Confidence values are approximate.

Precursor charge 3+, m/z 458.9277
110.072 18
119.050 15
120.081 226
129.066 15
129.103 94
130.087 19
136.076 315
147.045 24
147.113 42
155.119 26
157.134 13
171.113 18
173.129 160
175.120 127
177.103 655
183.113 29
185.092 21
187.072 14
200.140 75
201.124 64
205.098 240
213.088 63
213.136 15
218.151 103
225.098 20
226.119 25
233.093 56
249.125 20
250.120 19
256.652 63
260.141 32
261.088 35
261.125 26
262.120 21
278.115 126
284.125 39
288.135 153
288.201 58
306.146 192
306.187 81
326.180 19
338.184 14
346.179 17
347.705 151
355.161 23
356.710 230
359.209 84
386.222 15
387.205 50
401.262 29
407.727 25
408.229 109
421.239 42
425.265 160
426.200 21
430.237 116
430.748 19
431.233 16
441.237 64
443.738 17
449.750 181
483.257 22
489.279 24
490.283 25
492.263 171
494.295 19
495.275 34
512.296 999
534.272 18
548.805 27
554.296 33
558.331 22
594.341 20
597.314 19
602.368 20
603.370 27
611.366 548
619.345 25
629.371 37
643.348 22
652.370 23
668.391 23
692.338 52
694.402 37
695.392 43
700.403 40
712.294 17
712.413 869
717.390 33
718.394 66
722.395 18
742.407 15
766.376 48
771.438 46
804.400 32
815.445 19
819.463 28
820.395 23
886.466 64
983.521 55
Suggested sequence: AGADKISINTSAVK (moderate); else AGADKISINTSVAK (very weak)
The peaks leave doubt about the order of one residue pair.
Peak annotations under the best match: 129.103 y1-18, 147.113 y1, 819.463 y8, 619.345 y6, 652.370 y13^2+, 643.348 b7, 426.200 b5-17, 130.087 y1-17, 129.066 b2
Probably co-isolated: YNLPDAAAKPDAK/3 at m/z 458.58, with 218.151 y2, 278.115 b2, 558.331 y5, 629.371 y6, 700.403 y7, 771.438 y8, 886.466 y9, 983.521 y10

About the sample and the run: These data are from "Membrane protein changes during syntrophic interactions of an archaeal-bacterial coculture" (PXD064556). Species in the dataset: Nitratidesulfovibrio vulgaris str. Hildenborough and Methanococcus maripaludis S2. The sample: material: whole cells; medium: CCMA medium, anaerobic, 37 °C; time: stationary phase. Protein cleavage by trypsin. The spectra come from Orbitrap Exploris 480, and fragmentation was by HCD.